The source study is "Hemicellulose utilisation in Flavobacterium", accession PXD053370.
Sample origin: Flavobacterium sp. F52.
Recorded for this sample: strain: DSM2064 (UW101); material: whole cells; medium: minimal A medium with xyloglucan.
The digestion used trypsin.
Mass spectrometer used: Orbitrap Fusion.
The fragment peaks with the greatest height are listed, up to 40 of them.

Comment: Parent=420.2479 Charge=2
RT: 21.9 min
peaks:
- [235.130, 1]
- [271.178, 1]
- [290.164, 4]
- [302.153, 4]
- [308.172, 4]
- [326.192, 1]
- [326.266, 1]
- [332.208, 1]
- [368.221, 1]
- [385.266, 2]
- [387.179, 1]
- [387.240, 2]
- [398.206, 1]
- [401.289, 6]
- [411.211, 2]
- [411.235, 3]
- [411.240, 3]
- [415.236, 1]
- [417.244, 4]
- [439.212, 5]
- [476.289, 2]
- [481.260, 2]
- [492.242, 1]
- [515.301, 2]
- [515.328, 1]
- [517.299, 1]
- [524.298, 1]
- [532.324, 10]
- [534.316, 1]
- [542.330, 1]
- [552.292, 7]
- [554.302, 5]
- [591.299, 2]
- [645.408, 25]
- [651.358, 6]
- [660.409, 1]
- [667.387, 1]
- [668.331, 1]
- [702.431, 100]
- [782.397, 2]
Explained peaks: 401.289 [y3], 532.324 [y4], 645.408 [y5], 702.431 [y6], 308.172 [b3], 439.212 [b4], 552.292 [b5], 271.178 [y2-17], 515.301 [y4-17], 290.164 [b3-18], 524.298 [a5], 411.240 [precursor-18^2], 302.153 [int GLM], 415.236 [int GLML]
Putative peptide: HGLMLIR (prob. 0.99)
Theoretical neutral mass: 838.4847 Da
Error: -4.1 ppm
Matched intensity: 78%
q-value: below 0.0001
Measured neutral mass: 838.481 Da